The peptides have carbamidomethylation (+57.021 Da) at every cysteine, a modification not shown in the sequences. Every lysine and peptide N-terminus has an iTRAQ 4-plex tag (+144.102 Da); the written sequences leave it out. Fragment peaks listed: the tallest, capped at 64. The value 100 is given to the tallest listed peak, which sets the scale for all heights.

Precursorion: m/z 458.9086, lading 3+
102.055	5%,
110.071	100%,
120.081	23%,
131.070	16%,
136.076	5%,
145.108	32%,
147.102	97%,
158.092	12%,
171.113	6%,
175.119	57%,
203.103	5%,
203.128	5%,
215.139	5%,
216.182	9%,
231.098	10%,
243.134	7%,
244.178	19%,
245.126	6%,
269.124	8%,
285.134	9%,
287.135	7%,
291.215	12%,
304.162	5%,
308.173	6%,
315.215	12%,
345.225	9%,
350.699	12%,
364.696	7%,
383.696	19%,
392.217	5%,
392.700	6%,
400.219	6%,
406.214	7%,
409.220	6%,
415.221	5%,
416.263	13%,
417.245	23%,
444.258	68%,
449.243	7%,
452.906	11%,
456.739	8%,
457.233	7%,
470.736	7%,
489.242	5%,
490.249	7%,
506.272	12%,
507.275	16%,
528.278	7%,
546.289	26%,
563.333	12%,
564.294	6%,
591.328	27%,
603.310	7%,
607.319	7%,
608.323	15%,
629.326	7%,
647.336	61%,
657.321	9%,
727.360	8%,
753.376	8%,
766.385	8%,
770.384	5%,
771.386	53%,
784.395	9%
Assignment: VAEFHTELER (confidence 0.99)
Modified residues: only the fixed ones; Error: -1.6 ppm; Bond coverage: 9 of 9; Protein match: 26S proteasome non-ATPase regulatory subunit 8 (Psmd8, Q9CX56); Residues: 208-217
Peak assignments:
110.071,imm H
444.258,b(3)
647.336,y(5)
175.119,y(1)
145.108,cleaved tag
591.328,b(4)
546.289,y(4)
417.245,y(3)
120.081,imm F
244.178,b(1)
383.696,y(6)-H2O++
416.263,a(3)
563.333,a(4)
158.092,y(1)-NH3
315.215,b(2)
452.906,prec-H2O+++
231.098,internal-TE
285.134,internal-FH
784.395,y(6)
216.182,a(1)
766.385,y(6)-H2O
406.214,b(6)-H2O++
287.135,y(2)-NH3
470.736,b(7)-H2O++
457.233,y(7)-H2O++
364.696,b(5)++
528.278,y(4)-H2O
629.326,y(5)-H2O
243.134,internal-EL
400.219,y(3)-NH3
392.700,y(6)++
304.162,y(2)
215.139,internal-EL-CO
203.103,internal-TE-CO
415.221,b(6)++
102.055,imm E

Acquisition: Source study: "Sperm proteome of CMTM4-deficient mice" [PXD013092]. Sample: Mus musculus. Experimental condition: material: sperm; itraq mix: Cmtm4 knockout and wild type. Digestion of the proteins employed trypsin. The peptides were measured on Q Exactive.